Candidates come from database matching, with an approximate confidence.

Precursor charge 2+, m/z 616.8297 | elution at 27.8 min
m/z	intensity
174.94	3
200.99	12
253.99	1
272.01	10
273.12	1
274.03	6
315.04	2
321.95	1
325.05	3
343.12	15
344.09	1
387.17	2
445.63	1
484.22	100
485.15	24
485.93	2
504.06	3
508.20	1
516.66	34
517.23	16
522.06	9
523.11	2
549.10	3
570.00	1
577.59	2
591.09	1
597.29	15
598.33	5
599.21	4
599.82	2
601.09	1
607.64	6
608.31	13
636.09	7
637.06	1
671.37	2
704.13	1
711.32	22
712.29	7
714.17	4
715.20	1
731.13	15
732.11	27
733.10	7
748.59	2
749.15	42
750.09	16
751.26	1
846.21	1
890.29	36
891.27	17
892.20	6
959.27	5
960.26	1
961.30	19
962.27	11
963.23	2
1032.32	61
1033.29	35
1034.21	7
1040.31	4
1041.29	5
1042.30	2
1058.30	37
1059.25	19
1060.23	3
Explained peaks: no ion series assigned
Proposed peptide: not identified
Neutral mass: 1231.645 Da

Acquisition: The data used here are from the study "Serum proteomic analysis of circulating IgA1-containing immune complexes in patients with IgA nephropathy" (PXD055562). This sample is of Homo sapiens origin. Digestion: trypsin. Acquisition instrument: LTQ Orbitrap Velos. Low-resolution MS/MS; allow 0.5 m/z on fragment masses.